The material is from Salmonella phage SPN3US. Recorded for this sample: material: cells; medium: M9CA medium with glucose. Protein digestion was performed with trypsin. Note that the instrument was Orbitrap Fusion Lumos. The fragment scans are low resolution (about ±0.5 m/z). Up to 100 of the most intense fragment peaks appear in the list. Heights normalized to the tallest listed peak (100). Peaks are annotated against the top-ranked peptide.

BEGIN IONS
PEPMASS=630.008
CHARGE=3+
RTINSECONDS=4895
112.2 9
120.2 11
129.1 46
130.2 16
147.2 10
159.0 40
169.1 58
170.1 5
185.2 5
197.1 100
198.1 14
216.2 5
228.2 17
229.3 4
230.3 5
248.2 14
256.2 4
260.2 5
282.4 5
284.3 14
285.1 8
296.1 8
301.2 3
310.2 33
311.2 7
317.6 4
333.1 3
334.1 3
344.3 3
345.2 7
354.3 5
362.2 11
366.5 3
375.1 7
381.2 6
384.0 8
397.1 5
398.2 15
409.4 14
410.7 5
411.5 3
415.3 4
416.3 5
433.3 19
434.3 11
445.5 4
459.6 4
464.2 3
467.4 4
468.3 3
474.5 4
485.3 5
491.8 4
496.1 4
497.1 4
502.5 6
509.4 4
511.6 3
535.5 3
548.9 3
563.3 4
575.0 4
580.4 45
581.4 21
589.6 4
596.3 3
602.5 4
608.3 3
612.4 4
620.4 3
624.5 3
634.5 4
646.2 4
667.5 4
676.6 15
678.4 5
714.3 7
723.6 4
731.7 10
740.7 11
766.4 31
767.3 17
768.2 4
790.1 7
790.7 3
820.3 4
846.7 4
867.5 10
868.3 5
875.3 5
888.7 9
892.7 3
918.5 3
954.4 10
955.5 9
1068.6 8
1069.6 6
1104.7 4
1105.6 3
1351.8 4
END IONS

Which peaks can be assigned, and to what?
147.2 is y1+ | 248.2 is y2+ | 362.2 is y3+ | 433.3 is y4+ | 580.4 is y5+ | 766.4 is y6+ | 384.0 is y6++ | 867.5 is y7+ | 954.4 is y8+ | 1068.6 is y9+ | 1351.8 is y11+ | 676.6 is y11++ | 740.7 is y12++ | 790.1 is y13++ | 197.1 is b2+ | 310.2 is b3+ | 409.4 is b4+ | 634.5 is b6+ | 129.1 is y1-H2O+ | 230.3 is y2-H2O+ | 344.3 is y3-H2O+ | 345.2 is y3-NH3+ | 415.3 is y4-H2O+ | 416.3 is y4-NH3+ | 563.3 is y5-NH3+ | 112.2 is a1+ | 169.1 is a2+ | 120.2 is imm(F) | 159.0 is imm(W) | 581.4 is y5+ isotope | 767.3 is y6+ isotope | 868.3 is y7+ isotope | 1069.6 is y9+ isotope

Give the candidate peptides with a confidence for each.
[+26.0157]-LGIVKPWNSTWFANTK - strong

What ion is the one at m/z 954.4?
m/z 954.4 is y8+: the last 8 residues (STWFANTK), charge 1+.

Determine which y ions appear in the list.
y1, y2, y3, y4, y5, y6, y7, y8, y9, y11, y12 and y13.

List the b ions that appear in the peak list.
b2, b3, b4 and b6.